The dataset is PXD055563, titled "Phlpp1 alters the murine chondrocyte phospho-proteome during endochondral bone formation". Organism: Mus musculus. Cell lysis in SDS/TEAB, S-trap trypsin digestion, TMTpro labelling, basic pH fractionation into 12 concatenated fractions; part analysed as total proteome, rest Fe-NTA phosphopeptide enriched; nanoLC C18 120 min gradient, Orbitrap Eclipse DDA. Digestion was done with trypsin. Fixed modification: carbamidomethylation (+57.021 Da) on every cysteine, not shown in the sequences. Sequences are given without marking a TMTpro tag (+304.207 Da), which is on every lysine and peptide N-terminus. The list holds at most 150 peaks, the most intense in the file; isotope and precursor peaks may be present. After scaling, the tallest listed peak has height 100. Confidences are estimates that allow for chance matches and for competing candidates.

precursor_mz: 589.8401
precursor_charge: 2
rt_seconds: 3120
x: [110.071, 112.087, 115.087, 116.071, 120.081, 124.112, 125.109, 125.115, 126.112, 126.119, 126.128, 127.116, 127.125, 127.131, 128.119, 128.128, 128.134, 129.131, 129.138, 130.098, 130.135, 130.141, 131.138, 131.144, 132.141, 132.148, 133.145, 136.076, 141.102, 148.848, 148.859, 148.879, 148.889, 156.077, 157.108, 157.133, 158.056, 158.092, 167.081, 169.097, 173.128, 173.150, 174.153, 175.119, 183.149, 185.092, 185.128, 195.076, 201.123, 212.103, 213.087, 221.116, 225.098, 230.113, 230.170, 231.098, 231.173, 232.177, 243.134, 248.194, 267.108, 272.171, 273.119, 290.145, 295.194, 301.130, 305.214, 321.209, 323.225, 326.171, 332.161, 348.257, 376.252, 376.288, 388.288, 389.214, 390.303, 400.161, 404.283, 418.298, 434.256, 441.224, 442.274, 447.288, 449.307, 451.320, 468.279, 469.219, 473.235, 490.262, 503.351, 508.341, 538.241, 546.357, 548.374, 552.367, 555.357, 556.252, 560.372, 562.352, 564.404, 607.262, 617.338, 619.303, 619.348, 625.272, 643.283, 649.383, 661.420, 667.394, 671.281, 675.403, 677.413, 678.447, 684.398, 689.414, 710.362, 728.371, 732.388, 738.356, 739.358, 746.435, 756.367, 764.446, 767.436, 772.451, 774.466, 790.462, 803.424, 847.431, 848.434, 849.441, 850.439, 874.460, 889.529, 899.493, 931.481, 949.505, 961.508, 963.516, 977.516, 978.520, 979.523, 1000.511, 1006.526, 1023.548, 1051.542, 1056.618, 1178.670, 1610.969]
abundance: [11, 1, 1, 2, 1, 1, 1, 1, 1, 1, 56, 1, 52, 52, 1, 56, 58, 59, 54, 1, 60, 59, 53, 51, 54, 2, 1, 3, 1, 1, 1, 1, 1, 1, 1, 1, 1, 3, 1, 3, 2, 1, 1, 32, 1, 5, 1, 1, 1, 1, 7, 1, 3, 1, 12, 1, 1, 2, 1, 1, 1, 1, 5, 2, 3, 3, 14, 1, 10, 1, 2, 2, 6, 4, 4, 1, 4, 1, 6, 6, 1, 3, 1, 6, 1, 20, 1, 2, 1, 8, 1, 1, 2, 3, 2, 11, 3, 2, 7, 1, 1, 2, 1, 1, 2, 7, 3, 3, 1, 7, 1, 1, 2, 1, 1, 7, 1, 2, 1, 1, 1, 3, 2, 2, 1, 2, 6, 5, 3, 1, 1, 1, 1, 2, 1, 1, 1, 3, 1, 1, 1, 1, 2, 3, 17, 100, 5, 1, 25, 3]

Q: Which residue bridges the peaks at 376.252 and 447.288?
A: The observed gap, 71.036, agrees with the residue mass of alanine (A), 71.037.

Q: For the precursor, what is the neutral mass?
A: 1177.666 Da; that is (m/z − 1.00728) times 2.

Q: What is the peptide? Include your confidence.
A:
* AALETVDR [99%]

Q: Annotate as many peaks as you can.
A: imm. R-NH3 at 112.087, tag reporter at 126.119, tag reporter at 126.128, tag reporter at 127.125, tag reporter at 127.131, tag reporter at 128.128, tag reporter at 128.134, tag reporter at 129.131, tag reporter at 129.138, tag reporter at 130.135, tag reporter at 130.141, tag reporter at 131.138, tag reporter at 131.144, tag reporter at 132.141, tag reporter at 132.148, tag reporter at 133.145, y1-H2O at 157.108, y1-NH3 at 158.092, y1 at 175.119, y2-NH3 at 273.119, y2 at 290.145, whole tag at 305.214, a1 at 348.257, b1 at 376.252, y3 at 389.214, b2 at 447.288, y4-NH3 at 473.235, y4 at 490.262, b3 at 560.372, y5 at 619.303, a4 at 661.420, b4 at 689.414, y6 at 732.388, b5-H2O at 772.451, b5 at 790.462, y7 at 803.424, b6 at 889.529, parent at 1178.670

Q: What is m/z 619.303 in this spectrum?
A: The peak at m/z 619.303 is y5: the last 5 residues (ETVDR), charge 1+.

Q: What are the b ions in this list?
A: b1, b2, b3, b4, b5 and b6.

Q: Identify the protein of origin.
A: Serine/threonine-protein kinase mTOR (Mtor, Q9JLN9), residues 1134 to 1141.